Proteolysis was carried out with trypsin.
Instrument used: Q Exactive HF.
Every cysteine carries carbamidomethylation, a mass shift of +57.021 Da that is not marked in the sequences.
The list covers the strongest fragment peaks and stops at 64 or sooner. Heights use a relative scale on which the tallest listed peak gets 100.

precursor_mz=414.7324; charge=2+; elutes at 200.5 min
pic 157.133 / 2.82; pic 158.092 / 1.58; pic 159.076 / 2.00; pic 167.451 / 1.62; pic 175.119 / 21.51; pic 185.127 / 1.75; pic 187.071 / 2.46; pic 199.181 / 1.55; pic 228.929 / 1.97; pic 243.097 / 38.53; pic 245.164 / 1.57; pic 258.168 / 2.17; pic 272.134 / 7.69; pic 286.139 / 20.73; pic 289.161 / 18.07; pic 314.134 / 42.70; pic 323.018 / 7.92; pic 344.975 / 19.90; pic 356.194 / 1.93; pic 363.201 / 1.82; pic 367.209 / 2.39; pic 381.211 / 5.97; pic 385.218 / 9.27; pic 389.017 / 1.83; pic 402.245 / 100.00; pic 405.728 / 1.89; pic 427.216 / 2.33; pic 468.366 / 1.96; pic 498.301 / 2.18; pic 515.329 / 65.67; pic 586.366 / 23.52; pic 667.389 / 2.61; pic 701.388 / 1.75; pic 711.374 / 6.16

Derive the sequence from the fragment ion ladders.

The precursor is at m/z 414.7324, its charge is 2+, and its neutral mass is 827.450 Da.

The y-ion series, read from the C-terminus, with a start of 19.018 (water plus a proton):
y1 175.119: +156.101 = R
y2 289.161: +114.042 = N
y3 402.245: +113.084 = L/I
y4 515.329: +113.084 = L/I
y5 586.366: +71.037 = A
y6 701.388: +115.022 = D
Whole peptide (MH+) minus the last y ion: 127.07 = V with the terminal +27.99

b ladder as read from the N-terminus, with a proton (1.007) as the base:
b2 243.097: +242.090 = a gap (could be N + Q, in either order)
b3 314.134: +71.037 = A
b4 427.216: +113.082 = L/I
How far from the last b ion to MH+ minus water? 383.23 = a stretch of undetermined residues

The matching peptide is (+27.99)-VDAILNR; 827.450 Da is its calculated mass. Note that the steps do not separate L from I.

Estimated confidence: probable
Interpreted peaks: 157.133 (int AI-CO), 158.092 (y1-NH3), 159.076 (int DA-CO), 175.119 (y1), 185.127 (int AI), 187.071 (int DA), 243.097 (b2), 258.168 (y4^2), 272.134 (y2-NH3), 286.139 (a3), 289.161 (y2), 314.134 (b3), 385.218 (y3-NH3), 402.245 (y3), 405.728 (parent-H2O^2), 427.216 (b4), 498.301 (y4-NH3), 515.329 (y4), 586.366 (y5), 701.388 (y6)